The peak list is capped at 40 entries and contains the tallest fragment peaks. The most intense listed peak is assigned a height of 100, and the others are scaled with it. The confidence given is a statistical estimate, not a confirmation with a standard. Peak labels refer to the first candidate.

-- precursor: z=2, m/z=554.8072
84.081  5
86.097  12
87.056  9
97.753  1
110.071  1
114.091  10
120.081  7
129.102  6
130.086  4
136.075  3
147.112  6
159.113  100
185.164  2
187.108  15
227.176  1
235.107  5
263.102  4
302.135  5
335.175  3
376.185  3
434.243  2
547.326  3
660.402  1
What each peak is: {"y1": 147.112, "y3": 335.175, "y4": 434.243, "y5": 547.326, "b2": 187.108, "b3": 302.135, "y1-H2O": 129.102, "y1-NH3": 130.086, "a2": 159.113, "int. II": 227.176, "int. DF-CO": 235.107, "int. DF": 263.102, "int. DFI": 376.185, "immonium K-NH3": 84.081, "immonium L/I": 86.097, "immonium F": 120.081}
Proposed peptide: SVDFIIVGMK
Match confidence: firm, 99%
Formula: C51H85N11O14S; Share of listed intensity explained: 87%; Bond coverage: 6 of 9; Precursor neutral mass: 1107.600 Da

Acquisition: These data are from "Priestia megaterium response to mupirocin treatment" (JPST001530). Organism of origin: Priestia megaterium NBRC 15308 = ATCC 14581. Sample details: strain: NBRC 15308 (ATCC 14581). The sample was digested using trypsin. Analysis was carried out on Q Exactive.